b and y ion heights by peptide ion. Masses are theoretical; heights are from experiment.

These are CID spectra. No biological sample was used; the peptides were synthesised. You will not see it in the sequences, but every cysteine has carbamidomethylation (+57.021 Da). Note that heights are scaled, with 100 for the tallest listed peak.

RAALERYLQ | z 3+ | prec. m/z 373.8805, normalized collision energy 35
147.08 [14] y1
228.15 [1] b2
260.16 [3] y2
271.16 [3] b5²⁺
299.18 [6] b3
349.21 [6] b6²⁺
354.69 [2] y5²⁺
412.27 [6] b4
423.22 [2] y3
430.74 [17] b7²⁺
446.75 [2] y7²⁺
487.28 [100] b8²⁺
579.32 [3] y4
708.37 [2] y5

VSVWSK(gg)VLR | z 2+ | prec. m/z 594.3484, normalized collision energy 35
175.12 [13] y1
187.11 [5] b2
286.18 [14] b3
288.20 [24] y2
315.21 [1] y4²⁺
358.72 [1] y5²⁺
387.27 [20] y3
401.22 [1] b6²⁺
451.76 [46] y6²⁺
472.26 [16] b4
501.30 [94] y7²⁺
507.29 [1] b8²⁺
544.81 [40] y8²⁺
559.29 [5] b5
629.41 [31] y4
716.44 [100] y5
801.43 [12] b6
900.49 [17] b7
902.52 [91] y6
1001.59 [14] y7
1013.58 [34] b8
1088.62 [4] y8

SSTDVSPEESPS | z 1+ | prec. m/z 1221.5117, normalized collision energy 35
490.21 [1] b5
577.25 [4] b6
645.27 [59] y6
732.30 [35] y7
803.34 [7] b8
831.37 [5] y8
932.38 [33] b9
946.40 [2] y9
1019.42 [100] b10
1047.45 [4] y10
1116.47 [10] b11
1134.48 [1] y11

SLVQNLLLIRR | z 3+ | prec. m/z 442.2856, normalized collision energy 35
201.12 [35] b2
279.20 [3] y4²⁺
300.19 [6] b3
449.30 [13] y7²⁺
513.33 [89] y8²⁺
562.87 [100] y9²⁺
619.41 [3] y10²⁺

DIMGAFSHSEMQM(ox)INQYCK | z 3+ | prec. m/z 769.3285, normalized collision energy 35
229.12 [4] b2
307.14 [13] y2
356.66 [2] y5²⁺
360.16 [7] b3
413.20 [3] y6²⁺
417.18 [4] b4
430.19 [2] b8²⁺
470.21 [33] y3
473.71 [2] b9²⁺
486.72 [3] y7²⁺
488.22 [11] b5
538.23 [7] b10²⁺
550.75 [12] y8²⁺
598.27 [15] y4
603.75 [9] b11²⁺
616.27 [18] y9²⁺
635.29 [10] b6
667.78 [24] b12²⁺
680.79 [3] y10²⁺
712.31 [91] y5
722.32 [7] b7
724.30 [12] y11²⁺
741.30 [93] b13²⁺
792.83 [5] y12²⁺
797.84 [38] b14²⁺
825.39 [40] y6
836.35 [12] y13²⁺
854.86 [9] b15²⁺
859.38 [1] b8
909.88 [24] y14²⁺
918.89 [42] b16²⁺
945.40 [13] y15²⁺
946.41 [6] b9
972.43 [23] y7
973.91 [49] y16²⁺
1000.42 [33] b17²⁺
1039.43 [100] y17²⁺
1075.45 [13] b10
1080.44 [79] b18²⁺
1095.98 [2] y18²⁺
1100.49 [8] y8
1206.49 [13] b11
1231.53 [3] y9
1334.55 [9] b12
1481.59 [2] b13

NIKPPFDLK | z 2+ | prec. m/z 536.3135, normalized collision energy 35
228.13 [9] b2
260.20 [32] y2
261.65 [3] y4²⁺
356.23 [2] b3
422.75 [18] y7²⁺
479.29 [2] y8²⁺
619.34 [3] y5
716.40 [100] y6
812.43 [47] b7
844.49 [36] y7
925.51 [6] b8

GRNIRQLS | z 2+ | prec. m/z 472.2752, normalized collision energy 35
214.13 [16] b2
219.13 [7] y2
299.18 [51] b5²⁺
328.17 [12] b3
347.19 [7] y3
363.21 [100] b6²⁺
365.71 [1] y6²⁺
419.75 [95] b7²⁺
441.26 [76] b4
503.29 [20] y4
597.36 [15] b5
616.38 [23] y5
730.42 [43] y6

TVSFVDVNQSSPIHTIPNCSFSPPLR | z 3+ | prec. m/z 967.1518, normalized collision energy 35
435.22 [1] b4
482.31 [11] y4
534.29 [5] b5
569.34 [7] y5
587.79 [32] y10²⁺
644.33 [3] y11²⁺
649.32 [5] b6
716.41 [5] y6
748.39 [5] b7
756.38 [3] b14²⁺
763.38 [16] y13²⁺
803.44 [7] y7
806.90 [8] b15²⁺
819.92 [2] y14²⁺
862.43 [4] b8
863.44 [18] b16²⁺
868.45 [38] y15²⁺
911.97 [41] b17²⁺
955.48 [30] y17²⁺
990.49 [4] b9
1019.51 [10] y18²⁺
1049.01 [2] b19²⁺
1076.53 [61] y19²⁺
1077.52 [15] b10
1126.07 [20] y20²⁺
1164.55 [9] b11
1166.06 [5] b21²⁺
1174.57 [100] y10
1183.58 [74] y21²⁺
1209.57 [14] b22²⁺
1233.12 [42] y22²⁺
1287.65 [3] y11
1306.63 [13] b24²⁺
1350.17 [86] y24²⁺
1363.17 [2] b25²⁺
1374.69 [2] b13
1388.70 [2] y12
1511.75 [1] b14
1525.76 [4] y13
1725.88 [12] b16

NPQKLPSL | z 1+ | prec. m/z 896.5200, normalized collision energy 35
316.19 [2] y3
340.16 [4] b3
429.27 [1] y4
468.26 [15] b4
557.37 [10] y5
581.34 [100] b5
678.39 [2] b6
685.42 [5] y6
765.43 [12] b7
782.48 [6] y7

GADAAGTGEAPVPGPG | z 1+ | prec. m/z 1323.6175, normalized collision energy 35
523.29 [9] y6
594.32 [9] y7
730.30 [3] b9
780.39 [3] y9
801.34 [14] b10
881.44 [2] y10
898.39 [2] b11
938.46 [5] y11
997.46 [100] b12
1009.49 [4] y12
1094.51 [2] b13
1151.53 [13] b14
1248.59 [3] b15

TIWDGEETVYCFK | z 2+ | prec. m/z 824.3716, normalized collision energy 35
294.18 [3] y2
401.22 [2] b3
454.21 [12] y3
516.25 [3] b4
617.28 [38] y4
702.31 [4] b6
716.34 [8] y5
717.31 [100] y11²⁺
817.39 [8] y6
932.40 [3] b8
946.43 [13] y7
1031.47 [7] b9
1075.48 [4] y8
1132.50 [15] y9
1194.53 [4] b10
1247.52 [11] y10
1354.56 [2] b11
1433.60 [13] y11
1501.63 [1] b12

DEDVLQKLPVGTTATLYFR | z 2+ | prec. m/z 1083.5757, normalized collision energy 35
360.10 [4] b3
459.17 [5] b4
485.25 [3] y3
572.26 [6] b5
598.33 [1] y4
699.38 [2] y5
700.31 [7] b6
733.92 [2] y13²⁺
770.42 [2] y6
797.95 [3] y14²⁺
828.41 [4] b7
854.49 [4] y15²⁺
871.47 [2] y7
904.03 [9] y16²⁺
941.49 [38] b8
961.54 [5] y17²⁺
972.51 [2] y8
1026.06 [11] y18²⁺
1029.54 [10] y9
1128.60 [2] y10
1137.61 [3] b10
1225.66 [100] y11
1338.74 [28] y12
1466.84 [9] y13
1467.77 [12] b14
1594.90 [3] y14